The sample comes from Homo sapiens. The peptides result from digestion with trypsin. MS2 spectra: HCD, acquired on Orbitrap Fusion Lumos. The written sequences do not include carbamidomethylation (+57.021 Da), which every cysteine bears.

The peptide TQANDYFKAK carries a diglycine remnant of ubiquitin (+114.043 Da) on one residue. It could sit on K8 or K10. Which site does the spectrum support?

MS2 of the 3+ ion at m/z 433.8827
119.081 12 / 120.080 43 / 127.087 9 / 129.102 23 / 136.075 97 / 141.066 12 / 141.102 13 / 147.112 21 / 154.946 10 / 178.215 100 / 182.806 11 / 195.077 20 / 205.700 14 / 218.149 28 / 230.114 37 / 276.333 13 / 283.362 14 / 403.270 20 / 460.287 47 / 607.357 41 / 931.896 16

Modified at K8: TQANDYFK[GG]AK. Supporting ion data: y1 at 147.112 and y2 at 218.149. Fit: K8, not K10.

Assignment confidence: 99%
What each peak is:
120.080,Imm-F
129.102,y1-H2O
136.075,Imm-Y
147.112,y1
218.149,y2
230.114,b2
460.287,y3
607.357,y4